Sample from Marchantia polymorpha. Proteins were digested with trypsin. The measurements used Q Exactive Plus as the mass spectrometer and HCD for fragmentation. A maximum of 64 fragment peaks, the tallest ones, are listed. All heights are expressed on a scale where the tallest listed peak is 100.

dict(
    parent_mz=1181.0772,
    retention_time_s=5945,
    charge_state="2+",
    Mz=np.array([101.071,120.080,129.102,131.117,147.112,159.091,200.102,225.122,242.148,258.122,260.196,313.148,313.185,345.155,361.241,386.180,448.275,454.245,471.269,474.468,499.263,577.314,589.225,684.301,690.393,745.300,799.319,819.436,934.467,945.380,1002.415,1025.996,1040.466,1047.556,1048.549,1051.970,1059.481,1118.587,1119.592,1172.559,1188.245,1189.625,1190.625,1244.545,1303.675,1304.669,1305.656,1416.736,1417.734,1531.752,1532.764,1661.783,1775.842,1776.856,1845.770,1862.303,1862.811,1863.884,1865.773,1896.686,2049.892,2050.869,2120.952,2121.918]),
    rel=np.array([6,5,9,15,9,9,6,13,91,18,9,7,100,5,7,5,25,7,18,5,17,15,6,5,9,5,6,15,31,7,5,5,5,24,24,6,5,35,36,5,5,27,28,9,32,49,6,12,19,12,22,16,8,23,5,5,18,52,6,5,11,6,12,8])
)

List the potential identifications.
LQAWSDEDLNAALDELESTLK (confidence 99%)

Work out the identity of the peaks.
313.19: b3; 242.15: b2; 1304.67: y12 isotope; 1119.59: y10 isotope; 1118.59: y10; 1303.68: y12; 934.47: y8; 1190.63: y11 isotope; 1189.63: y11; 448.28: y4; 1047.56: y9; 1532.76: y14 isotope; 1417.73: y13 isotope; 258.12: int AW; 471.27: a4; 499.26: b4; 819.44: y7; 577.31: y5; 225.12: b2-NH3; 1531.75: y14; 1416.74: y13; 260.20: y2; 159.09: imm W; 147.11: y1; 690.39: y6; 129.10: y1-H2O; 1775.84: y16; 945.38: b8; 361.24: y3; 200.10: int QA; 1051.97: y19-NH3 2+; 101.07: imm Q; 684.30: b6-NH3; 386.18: int QAW; 345.16: int AWS; 1040.47: b9-H2O; 1172.56: parent-NH3 2+

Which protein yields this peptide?
V-type proton ATPase subunit H (AXG93_4201s1610, A0A176WBA2), residues 311 to 331.

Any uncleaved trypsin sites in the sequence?
The peptide contains none.

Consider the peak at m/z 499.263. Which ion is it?
m/z 499.263, ion b4, the first 4 residues (LQAW), charge 1+.